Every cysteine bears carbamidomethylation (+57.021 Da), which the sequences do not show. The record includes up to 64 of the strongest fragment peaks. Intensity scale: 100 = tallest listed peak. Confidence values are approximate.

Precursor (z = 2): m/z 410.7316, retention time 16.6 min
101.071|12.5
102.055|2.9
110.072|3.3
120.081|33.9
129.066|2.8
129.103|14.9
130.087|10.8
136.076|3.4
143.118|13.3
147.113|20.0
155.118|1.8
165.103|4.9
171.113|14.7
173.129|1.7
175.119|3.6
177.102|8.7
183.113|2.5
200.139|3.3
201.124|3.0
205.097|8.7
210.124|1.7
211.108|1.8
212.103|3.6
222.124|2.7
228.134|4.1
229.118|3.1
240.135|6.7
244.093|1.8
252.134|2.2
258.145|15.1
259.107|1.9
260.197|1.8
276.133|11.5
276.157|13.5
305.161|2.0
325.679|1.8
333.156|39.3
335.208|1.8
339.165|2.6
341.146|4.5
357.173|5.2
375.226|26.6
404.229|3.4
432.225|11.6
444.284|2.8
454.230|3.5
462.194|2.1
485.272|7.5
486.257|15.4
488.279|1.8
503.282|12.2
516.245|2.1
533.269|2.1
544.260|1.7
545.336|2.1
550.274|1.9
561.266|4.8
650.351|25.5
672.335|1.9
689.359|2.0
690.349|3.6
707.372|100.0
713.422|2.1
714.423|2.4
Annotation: y1 147.113, y2 276.157, y3 375.226, y4 503.282, y5 650.351, y5++ 325.679, y6 707.372, b2 171.113, y1-H2O 129.103, y1-NH3 130.087, y2-H2O 258.145, y4-H2O 485.272, y4-NH3 486.257, y6-H2O 689.359, y6-NH3 690.349, a2 143.118, GF-CO internal 177.102, QV-CO internal 200.139, VE-CO internal 201.124, GF internal 205.097, VE-H2O internal 211.108, QV internal 228.134, VE internal 229.118, FQ internal 276.133, GFQ internal 333.156, GFQV internal 432.225, Imm-Q 101.071, Imm-E 102.055, Imm-F 120.081
Interpretation: LGFQVEK
Certainty: 0.99
Lower-ranked matches: none
Monoisotopic mass: 819.4491 Da | Explained intensity: 82% | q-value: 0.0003 | Measured neutral mass: 819.449 Da | Residues the ladder does not order: none

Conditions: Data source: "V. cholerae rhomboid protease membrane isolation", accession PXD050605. The sample material stems from Vibrio cholerae O1 biovar El Tor str. N16961. Membrane fractions of Vibrio cholerae wild type, a glpG deletion mutant and an rssP insertion mutant were compared by label-free proteomics. The aim was to find proteins that need the rhomboid proteases GlpG or RssP for membrane localization. The sample was digested using trypsin. Analysis was carried out on Orbitrap Fusion Lumos.